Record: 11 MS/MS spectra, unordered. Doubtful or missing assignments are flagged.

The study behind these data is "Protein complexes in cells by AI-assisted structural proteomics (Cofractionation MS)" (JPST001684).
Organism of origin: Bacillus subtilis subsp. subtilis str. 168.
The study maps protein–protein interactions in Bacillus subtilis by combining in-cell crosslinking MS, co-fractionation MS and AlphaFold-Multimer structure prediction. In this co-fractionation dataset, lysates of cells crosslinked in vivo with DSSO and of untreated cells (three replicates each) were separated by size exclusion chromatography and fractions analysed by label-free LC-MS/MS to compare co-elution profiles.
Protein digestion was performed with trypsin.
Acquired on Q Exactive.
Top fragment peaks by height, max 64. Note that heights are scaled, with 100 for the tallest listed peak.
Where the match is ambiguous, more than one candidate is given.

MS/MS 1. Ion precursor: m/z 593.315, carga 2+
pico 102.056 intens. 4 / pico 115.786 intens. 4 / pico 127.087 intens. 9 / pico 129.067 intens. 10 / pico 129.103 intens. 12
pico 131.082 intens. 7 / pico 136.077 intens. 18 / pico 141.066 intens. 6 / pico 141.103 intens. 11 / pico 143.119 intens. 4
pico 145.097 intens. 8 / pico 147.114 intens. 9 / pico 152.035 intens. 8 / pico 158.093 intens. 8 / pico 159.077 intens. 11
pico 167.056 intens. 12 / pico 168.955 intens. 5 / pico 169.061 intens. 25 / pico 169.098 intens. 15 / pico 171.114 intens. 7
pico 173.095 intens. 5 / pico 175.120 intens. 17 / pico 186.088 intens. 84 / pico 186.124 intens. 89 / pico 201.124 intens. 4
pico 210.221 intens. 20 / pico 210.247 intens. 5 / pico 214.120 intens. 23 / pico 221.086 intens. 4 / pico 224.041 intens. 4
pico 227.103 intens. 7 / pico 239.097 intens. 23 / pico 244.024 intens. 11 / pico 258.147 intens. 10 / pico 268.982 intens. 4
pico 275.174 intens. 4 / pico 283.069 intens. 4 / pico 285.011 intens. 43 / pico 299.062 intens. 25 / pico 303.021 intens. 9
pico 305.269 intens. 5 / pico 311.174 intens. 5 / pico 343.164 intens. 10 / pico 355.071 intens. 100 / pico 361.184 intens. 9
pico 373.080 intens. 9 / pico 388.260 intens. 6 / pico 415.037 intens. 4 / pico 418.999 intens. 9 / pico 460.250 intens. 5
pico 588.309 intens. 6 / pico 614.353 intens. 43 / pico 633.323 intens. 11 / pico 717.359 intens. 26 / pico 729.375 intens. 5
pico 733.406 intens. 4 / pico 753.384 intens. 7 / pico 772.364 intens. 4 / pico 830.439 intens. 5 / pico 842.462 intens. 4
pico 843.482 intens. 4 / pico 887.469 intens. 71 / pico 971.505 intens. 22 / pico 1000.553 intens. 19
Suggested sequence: GQIGIEQVADR - 0.99
Formula: C49H84N16O18
Explained peaks: 175.120 = y1, 361.184 = y3, 460.250 = y4, 588.309 = y5, 717.359 = y6, 830.439 = y7, 887.469 = y8, 1000.553 = y9, 186.088 = b2, 169.061 = b2-NH3, 158.093 = a2, 102.056 = immonium E

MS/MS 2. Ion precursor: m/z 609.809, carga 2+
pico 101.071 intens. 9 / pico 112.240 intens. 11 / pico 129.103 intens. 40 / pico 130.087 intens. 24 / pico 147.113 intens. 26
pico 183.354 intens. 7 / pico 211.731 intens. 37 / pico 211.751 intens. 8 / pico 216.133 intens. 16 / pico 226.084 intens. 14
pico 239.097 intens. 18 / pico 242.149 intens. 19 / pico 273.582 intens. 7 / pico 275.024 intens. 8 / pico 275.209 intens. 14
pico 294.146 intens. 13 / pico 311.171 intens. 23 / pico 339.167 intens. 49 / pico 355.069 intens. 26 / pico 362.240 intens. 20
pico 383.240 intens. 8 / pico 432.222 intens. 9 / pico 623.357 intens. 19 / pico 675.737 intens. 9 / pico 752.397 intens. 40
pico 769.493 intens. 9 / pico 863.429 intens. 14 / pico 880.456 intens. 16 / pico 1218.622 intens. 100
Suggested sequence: [Gln->pyro-Glu]-QNLQENFSKK - 0.99
Formula: C53H83N15O18
Explained peaks: 147.113 = y1, 275.209 = y2, 362.240 = y3, 623.357 = y5, 752.397 = y6, 880.456 = y7, 226.084 = b2, 339.167 = b3, 129.103 = y1-H2O, 130.087 = y1-NH3, 863.429 = y7-NH3, 432.222 = y7-NH3²⁺, 311.171 = a3, 1218.622 = precursor, 242.149 = internal LQ, 101.071 = immonium Q

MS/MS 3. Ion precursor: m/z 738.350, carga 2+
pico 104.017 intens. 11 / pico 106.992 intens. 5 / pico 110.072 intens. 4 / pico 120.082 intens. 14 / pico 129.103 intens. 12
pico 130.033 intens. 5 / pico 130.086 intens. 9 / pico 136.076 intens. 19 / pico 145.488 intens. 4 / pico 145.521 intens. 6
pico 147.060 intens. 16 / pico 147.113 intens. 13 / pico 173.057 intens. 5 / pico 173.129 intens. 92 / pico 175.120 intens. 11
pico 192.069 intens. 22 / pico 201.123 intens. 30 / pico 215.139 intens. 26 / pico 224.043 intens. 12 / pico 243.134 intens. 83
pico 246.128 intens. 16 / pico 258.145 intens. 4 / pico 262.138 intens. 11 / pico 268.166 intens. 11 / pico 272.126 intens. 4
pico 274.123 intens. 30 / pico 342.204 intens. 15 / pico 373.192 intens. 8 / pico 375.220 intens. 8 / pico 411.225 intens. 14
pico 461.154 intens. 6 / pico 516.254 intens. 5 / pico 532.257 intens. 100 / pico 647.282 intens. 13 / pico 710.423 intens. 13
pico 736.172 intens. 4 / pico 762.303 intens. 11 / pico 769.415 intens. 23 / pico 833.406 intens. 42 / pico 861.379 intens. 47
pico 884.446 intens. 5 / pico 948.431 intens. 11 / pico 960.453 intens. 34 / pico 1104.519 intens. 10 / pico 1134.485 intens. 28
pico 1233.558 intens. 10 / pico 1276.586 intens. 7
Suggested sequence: IEVC[+71.0371]VVDDPMER - 0.90
Explained peaks: 175.120 = y1, 532.257 = y4, 647.282 = y5, 762.303 = y6, 861.379 = y7, 960.453 = y8, 1134.485 = y9, 1233.558 = y10, 243.134 = b2, 342.204 = b3, 516.254 = b4, 215.139 = a2, 246.128 = internal VC[+71.0371]-CO, 274.123 = internal VC[+71.0371], 373.192 = internal VC[+71.0371]V

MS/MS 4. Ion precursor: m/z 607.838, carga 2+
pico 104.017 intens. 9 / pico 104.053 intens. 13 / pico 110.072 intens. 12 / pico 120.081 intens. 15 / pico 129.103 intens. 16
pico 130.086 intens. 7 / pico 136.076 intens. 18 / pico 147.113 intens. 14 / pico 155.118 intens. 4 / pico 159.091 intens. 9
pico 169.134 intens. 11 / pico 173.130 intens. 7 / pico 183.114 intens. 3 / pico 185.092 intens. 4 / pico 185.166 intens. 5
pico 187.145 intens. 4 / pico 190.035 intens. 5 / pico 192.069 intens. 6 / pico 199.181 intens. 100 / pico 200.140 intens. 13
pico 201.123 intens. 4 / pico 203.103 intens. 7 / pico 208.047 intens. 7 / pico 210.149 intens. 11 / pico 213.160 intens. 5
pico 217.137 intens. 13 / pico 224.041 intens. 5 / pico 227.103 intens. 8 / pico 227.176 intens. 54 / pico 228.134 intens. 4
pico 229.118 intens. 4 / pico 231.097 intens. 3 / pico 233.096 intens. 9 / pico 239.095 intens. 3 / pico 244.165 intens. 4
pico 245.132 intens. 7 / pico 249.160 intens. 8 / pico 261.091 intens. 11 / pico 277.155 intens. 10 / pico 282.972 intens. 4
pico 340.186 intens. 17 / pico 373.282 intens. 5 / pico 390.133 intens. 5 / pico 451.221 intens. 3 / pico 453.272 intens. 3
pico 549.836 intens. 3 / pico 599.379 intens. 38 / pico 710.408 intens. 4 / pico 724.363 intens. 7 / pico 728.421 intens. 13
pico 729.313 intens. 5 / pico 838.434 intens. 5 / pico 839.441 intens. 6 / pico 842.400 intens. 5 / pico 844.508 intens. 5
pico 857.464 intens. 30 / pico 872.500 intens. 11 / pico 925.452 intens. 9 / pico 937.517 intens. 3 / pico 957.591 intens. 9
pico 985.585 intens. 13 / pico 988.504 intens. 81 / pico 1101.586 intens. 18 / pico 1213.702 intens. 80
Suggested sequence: ILMEEPELIK - 0.99
Formula: C55H95N11O17S
Explained peaks: 147.113 = y1, 373.282 = y3, 599.379 = y5, 728.421 = y6, 857.464 = y7, 988.504 = y8, 1101.586 = y9, 227.176 = b2, 842.400 = b7, 129.103 = y1-H2O, 130.086 = y1-NH3, 710.408 = y6-H2O, 199.181 = a2, 217.137 = internal LM-CO, 227.103 = internal EP, 233.096 = internal ME-CO, 245.132 = internal LM, 261.091 = internal ME, 340.186 = internal PEL, 390.133 = internal MEE, 453.272 = internal PELI, 104.053 = immonium M

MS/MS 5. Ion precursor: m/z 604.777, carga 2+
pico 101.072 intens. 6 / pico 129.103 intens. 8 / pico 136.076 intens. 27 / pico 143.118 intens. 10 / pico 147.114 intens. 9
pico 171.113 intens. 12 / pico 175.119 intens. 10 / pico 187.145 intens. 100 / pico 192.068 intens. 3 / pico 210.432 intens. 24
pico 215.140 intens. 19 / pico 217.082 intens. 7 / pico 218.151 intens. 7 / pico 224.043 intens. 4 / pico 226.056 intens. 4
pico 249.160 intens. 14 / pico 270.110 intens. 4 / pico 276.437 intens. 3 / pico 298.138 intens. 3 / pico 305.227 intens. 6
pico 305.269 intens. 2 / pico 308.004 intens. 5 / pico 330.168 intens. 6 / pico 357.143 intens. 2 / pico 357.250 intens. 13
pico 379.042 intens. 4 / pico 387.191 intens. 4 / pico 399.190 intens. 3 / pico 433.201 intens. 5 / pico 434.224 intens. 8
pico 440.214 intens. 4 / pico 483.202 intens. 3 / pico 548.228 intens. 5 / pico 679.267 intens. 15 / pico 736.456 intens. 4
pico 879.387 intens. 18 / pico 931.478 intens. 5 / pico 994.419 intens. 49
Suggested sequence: TLDSIMDEER - 0.99
Formula: C48H81N13O21S
Explained peaks: 175.119 = y1, 433.201 = y3, 548.228 = y4, 679.267 = y5, 879.387 = y7, 994.419 = y8, 215.140 = b2, 330.168 = b3, 399.190 = b4-H2O, 187.145 = a2

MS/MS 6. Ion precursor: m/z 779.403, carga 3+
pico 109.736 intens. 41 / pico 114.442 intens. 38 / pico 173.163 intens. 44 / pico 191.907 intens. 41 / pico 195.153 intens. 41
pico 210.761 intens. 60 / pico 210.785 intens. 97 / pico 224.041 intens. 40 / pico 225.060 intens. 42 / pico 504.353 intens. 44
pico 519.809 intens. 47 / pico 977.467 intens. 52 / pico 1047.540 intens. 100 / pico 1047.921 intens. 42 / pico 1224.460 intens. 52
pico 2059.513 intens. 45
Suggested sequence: YRIVTLEGDVVNPGGSM[Oxidation]TGGAVK - 0.60
Explained peaks: 977.467 = y11, 1047.540 = b9

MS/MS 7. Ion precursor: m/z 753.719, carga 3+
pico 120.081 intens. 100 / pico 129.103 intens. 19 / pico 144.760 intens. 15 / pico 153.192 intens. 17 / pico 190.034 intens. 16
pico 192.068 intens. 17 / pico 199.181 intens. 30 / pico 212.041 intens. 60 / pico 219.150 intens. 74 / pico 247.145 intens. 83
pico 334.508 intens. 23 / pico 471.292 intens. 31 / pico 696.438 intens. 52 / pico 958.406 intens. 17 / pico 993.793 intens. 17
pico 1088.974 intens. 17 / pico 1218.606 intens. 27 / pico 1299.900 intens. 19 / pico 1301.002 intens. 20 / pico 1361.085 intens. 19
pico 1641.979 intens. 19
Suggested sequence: FVIPQNQDVEDFMPKPQVK - 0.60
Explained peaks: 471.292 = y4, 696.438 = y6, 1218.606 = y10, 247.145 = b2, 129.103 = y1-H2O, 219.150 = a2, 120.081 = immonium F

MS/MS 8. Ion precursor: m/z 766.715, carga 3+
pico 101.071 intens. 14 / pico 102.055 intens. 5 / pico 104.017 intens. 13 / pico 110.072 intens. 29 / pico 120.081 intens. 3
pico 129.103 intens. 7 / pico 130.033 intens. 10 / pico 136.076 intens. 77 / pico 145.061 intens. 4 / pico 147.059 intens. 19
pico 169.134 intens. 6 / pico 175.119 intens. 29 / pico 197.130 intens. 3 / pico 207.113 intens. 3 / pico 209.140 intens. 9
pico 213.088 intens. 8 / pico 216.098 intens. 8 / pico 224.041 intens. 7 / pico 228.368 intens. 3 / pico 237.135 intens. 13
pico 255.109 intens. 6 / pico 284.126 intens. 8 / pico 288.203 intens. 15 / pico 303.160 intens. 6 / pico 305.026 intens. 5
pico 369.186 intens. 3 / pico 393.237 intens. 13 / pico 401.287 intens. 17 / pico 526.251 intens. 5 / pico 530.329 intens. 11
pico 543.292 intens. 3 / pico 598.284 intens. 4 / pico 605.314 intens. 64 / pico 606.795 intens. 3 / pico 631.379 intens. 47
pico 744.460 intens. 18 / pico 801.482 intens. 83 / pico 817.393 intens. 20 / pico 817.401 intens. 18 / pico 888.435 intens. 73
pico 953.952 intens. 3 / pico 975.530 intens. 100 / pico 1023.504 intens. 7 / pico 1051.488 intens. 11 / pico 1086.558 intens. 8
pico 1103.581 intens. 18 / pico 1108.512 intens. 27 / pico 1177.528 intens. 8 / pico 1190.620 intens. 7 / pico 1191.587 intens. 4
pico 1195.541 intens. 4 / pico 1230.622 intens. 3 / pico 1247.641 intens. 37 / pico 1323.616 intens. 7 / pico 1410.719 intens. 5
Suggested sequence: HVRPDPDAYGSQC[+71.0371]GLTEILR - 0.90
Explained peaks: 175.119 = y1, 288.203 = y2, 401.287 = y3, 530.329 = y4, 631.379 = y5, 744.460 = y6, 801.482 = y7, 975.530 = y8, 1103.581 = y9, 1190.620 = y10, 1247.641 = y11, 1410.719 = y12, 237.135 = b2, 393.237 = b3, 605.314 = b5, 303.160 = b5²⁺, 817.393 = b7, 888.435 = b8, 1051.488 = b9, 526.251 = b9²⁺, 1108.512 = b10, 1195.541 = b11, 598.284 = b11²⁺, 1323.616 = b12, 1086.558 = y9-NH3, 543.292 = y9-H2O²⁺, 1230.622 = y11-NH3, 1177.528 = b11-H2O, 209.140 = a2, 1023.504 = a9, 145.061 = internal GS, 213.088 = internal PD, 216.098 = internal SQ, 284.126 = internal PDA, 369.186 = internal RPD, 101.071 = immonium Q, 102.055 = immonium E, 110.072 = immonium H, 136.076 = immonium Y

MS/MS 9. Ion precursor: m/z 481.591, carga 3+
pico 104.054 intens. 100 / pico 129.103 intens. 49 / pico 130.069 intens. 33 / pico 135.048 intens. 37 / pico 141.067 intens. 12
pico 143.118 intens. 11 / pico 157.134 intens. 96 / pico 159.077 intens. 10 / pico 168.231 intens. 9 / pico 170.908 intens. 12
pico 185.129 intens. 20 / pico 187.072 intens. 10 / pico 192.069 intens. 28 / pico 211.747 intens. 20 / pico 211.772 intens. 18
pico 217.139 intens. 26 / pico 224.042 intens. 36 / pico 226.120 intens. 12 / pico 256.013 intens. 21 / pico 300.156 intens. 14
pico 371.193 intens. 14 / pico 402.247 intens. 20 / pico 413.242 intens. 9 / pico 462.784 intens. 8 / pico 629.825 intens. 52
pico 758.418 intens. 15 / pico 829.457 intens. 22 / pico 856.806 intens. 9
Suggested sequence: ALGEDKAENILNR - 0.90
Formula: C60H103N19O22
Explained peaks: 402.247 = y3, 758.418 = y6, 829.457 = y7, 629.825 = y11²⁺, 185.129 = b2, 371.193 = b4, 157.134 = a2, 300.156 = internal LGE

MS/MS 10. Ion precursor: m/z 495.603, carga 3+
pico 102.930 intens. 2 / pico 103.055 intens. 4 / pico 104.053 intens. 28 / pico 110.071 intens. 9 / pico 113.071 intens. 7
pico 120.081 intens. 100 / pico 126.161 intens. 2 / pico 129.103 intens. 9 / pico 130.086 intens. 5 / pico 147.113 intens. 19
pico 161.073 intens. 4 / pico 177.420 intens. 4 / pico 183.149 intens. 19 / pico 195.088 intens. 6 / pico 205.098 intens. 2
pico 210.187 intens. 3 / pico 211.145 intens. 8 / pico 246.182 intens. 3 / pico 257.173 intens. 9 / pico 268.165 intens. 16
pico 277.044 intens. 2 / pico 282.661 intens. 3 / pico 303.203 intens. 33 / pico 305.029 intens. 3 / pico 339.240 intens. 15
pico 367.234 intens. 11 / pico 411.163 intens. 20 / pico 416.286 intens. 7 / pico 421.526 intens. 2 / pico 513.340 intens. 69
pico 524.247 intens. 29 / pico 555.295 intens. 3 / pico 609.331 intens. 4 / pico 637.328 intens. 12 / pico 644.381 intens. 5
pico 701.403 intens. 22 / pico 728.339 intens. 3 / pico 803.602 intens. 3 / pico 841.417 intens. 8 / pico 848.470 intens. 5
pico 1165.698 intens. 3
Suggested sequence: SEHGLLFGMPIGVK - 0.99
Formula: C68H109N17O18S
Explained peaks: 147.113 = y1, 246.182 = y2, 303.203 = y3, 416.286 = y4, 513.340 = y5, 257.173 = y5²⁺, 644.381 = y6, 701.403 = y7, 848.470 = y8, 411.163 = b4, 524.247 = b5, 637.328 = b6, 841.417 = b8, 129.103 = y1-H2O, 130.086 = y1-NH3, 183.149 = internal PI-CO, 195.088 = internal HG, 205.098 = internal FG, 211.145 = internal PI, 268.165 = internal PIG, 367.234 = internal PIGV, 104.053 = immonium M, 110.071 = immonium H, 120.081 = immonium F

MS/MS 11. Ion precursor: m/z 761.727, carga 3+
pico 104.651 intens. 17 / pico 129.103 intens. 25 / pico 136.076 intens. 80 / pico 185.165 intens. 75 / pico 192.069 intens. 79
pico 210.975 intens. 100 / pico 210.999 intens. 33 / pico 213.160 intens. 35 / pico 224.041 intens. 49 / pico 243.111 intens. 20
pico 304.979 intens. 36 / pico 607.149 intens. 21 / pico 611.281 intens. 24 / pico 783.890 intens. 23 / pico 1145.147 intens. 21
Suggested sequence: IVYNQVPPKVEYELSEYGR - 0.60
Explained peaks: 611.281 = y5, 783.890 = y13²⁺, 213.160 = b2, 185.165 = a2, 136.076 = immonium Y